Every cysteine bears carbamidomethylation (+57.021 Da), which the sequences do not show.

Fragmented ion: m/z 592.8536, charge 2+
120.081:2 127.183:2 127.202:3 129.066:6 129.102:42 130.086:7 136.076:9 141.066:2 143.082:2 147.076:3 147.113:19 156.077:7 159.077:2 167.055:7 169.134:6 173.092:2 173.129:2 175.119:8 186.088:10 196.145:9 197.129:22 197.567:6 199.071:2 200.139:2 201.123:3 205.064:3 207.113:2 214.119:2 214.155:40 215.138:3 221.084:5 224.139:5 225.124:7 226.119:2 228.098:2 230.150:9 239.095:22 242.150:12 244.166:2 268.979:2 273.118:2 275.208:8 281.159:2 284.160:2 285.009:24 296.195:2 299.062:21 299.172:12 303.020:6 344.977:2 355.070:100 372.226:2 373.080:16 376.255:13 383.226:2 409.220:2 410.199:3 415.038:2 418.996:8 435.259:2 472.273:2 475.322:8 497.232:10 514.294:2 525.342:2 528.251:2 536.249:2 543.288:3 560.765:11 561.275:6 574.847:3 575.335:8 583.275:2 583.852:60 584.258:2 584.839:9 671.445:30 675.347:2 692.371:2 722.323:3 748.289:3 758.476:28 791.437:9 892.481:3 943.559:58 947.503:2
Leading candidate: QIGQSPVVTKK
Certainty: 99%
Could also be: none
Chemical formula: C52H93N15O16; Calculated mass: 1183.6925 Da; Share of listed intensity explained: 55%; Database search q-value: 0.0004; Source protein: Lambda-crystallin-like (CRYL1, A0A2B4SJK2); Residues: 204-214; Taxon: Stylophora pistillata; Measured neutral mass: 1183.693 Da; Stretches of unproven order: Q1-I2, P6-V7
Ions assigned:
y1-H2O	129.102
y1-NH3	130.086
y1	147.113
int PV-CO	169.134
int VT-CO	173.129
int GQ	186.088
int PV	197.129
int VT	201.123
a2	214.155
b2-H2O	224.139
b2-NH3	225.124
int TK	230.150
b2	242.150
int GQS	273.118
y2	275.208
b3-H2O	281.159
int SPV	284.160
int PVV	296.195
b3	299.172
y3	376.255
int SPVV	383.226
b4-H2O	409.220
b4-NH3	410.199
y8-NH3²⁺	435.259
y4	475.322
b5-NH3	497.232
int PVVTK	525.342
precursor-H2O²⁺	583.852
y6	671.445
b7-H2O	692.371
y7	758.476
b8-H2O	791.437
b9-H2O	892.481
y9	943.559

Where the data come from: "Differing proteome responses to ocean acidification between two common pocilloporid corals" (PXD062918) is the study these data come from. Organism(s): Stylophora pistillata. The sample: material: whole body tissue; treatment: seawater pCO2 ~480 ppm (control); time: 62 days; medium: seawater at 28 C; method: Q Exactive HF, label-free. Peptides were generated by digestion with trypsin. The fragments were produced by HCD.